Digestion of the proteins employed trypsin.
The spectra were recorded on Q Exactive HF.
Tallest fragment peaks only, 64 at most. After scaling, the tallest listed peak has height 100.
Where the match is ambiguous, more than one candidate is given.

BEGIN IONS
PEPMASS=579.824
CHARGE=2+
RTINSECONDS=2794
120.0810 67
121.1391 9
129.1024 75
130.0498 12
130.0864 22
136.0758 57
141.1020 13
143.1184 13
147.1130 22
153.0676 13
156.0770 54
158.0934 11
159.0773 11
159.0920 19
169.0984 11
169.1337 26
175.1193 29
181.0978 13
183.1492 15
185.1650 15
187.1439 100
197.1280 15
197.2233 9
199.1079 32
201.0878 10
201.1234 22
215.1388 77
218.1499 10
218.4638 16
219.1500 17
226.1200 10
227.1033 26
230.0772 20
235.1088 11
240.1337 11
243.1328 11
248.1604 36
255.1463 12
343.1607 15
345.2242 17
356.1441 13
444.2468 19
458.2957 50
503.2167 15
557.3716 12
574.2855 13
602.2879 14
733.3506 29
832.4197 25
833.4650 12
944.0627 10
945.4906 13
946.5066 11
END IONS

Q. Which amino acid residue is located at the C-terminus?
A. Lysine, i.e. K.

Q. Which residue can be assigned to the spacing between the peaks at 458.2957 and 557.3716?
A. The gap amounts to 99.0759; the matching residue is valine (V) at residue mass 99.0684.

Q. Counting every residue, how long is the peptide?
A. Number of residues: 10.

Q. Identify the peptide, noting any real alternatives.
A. VPEEFVPITK
Reliability: confident

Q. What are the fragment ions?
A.
* 120.0810 = F immonium
* 129.1024 = y1-H2O
* 130.0864 = y1-NH3
* 147.1130 = y1
* 169.1337 = a2
* 197.1280 = b2
* 248.1604 = y2
* 356.1441 = PEE internal
* 458.2957 = y4
* 503.2167 = PEEF internal
* 557.3716 = y5
* 574.2855 = a5
* 602.2879 = b5
* 833.4650 = y7
* 945.4906 = y8-NH3

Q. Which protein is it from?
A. Catalase B (catB, Q92405, Aspergillus fumigatus), residues 334 to 343 (shared; other genes: 4).

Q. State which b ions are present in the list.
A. b2 and b5.